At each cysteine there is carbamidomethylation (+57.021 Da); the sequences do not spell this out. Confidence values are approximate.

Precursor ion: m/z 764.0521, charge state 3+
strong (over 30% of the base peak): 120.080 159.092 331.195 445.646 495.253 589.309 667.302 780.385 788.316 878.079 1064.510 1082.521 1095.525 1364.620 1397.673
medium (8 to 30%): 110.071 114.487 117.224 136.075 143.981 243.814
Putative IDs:
  EIEKPADEGLISDIIGDFNSK (highly likely)
Formula: C100H160N24O37
Calculated mass: 2289.1376 Da
Mass error: -1.4 ppm
Share of listed intensity explained: 58%
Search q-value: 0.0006
Organism: Lepeophtheirus salmonis
Neutral mass: 2289.134 Da
Residues whose order the peaks leave open: E1-L10, S12-D13, G16-D17, F18-K21
Peak annotations: y(4) at 495.253; y(6) at 667.302; y(7) at 780.385; y(10) at 1095.525; b(10) at 1082.521; b(13) at 1397.673; b(10)-18 at 1064.510; b(11)-18^2 at 589.309; F immonium at 120.080

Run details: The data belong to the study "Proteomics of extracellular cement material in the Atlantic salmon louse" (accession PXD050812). The biological source of the sample is Lepeophtheirus salmonis. Recorded for this sample: material: cement (egg string material); time: adult female; extract: SDS-PAGE gel band at 100 kDa. The protein sample was treated with trypsin for digestion. Acquisition details: instrument Orbitrap Eclipse, fragmentation HCD.